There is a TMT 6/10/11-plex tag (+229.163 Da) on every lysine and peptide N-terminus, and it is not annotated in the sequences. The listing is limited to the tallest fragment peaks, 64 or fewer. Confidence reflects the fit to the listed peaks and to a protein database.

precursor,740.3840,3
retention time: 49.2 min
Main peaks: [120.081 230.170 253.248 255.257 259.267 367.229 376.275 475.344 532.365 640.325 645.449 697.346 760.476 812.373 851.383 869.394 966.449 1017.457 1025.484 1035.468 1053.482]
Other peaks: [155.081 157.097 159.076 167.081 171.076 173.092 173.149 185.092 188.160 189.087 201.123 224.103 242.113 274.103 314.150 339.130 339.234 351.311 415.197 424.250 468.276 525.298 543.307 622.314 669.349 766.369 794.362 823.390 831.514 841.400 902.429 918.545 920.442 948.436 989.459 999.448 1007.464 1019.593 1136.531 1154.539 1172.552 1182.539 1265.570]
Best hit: HTGDGDGPSFTSADLGVK, firm, 99%
Modifications: only the fixed ones
Chemical formula: C90[13C]8H153N23[15N]2O33
Precursor error: +1.4 ppm
Share of listed intensity explained: 76%
Bond coverage: 17 of 17
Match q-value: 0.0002
From protein: Cysteine proteinase inhibitor (KIW84_044763, A0A9D4XGY3)
Protein positions: 133-150
Order not fixed by the main ion series: none
Interpreted peaks: 120.081 [immonium F], 155.081 [internal GP], 157.097 [internal GV], 159.076 [internal TG], 167.081 [internal PS-H2O], 171.076 [internal TS-H2O], 185.092 [internal PS], 189.087 [internal TS], 224.103 [internal GPS-H2O], 230.170 [intact tag], 242.113 [internal GPS], 274.103 [internal TGD], 339.234 [a1], 367.229 [b1], 376.275 [y1], 468.276 [b2], 475.344 [y2], 525.298 [b3], 532.365 [y3], 622.314 [b4-H2O], 640.325 [b4], 645.449 [y4], 669.349 [a5], 697.346 [b5], 760.476 [y5], 794.362 [b6-H2O], 812.373 [b6], 831.514 [y6], 841.400 [a7], 851.383 [b7-H2O], 869.394 [b7], 918.545 [y7], 948.436 [b8-H2O], 966.449 [b8], 1019.593 [y8], 1025.484 [a9], 1035.468 [b9-H2O], 1053.482 [b9], 1182.539 [b10-H2O]

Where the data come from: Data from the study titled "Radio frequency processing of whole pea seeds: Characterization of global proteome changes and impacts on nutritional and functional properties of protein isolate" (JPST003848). Taxonomy: Lathyrus oleraceus subsp. oleraceus. Sample conditions: material: seed protein isolate. Peptides were generated by digestion with trypsin. Which instrument? Q Exactive.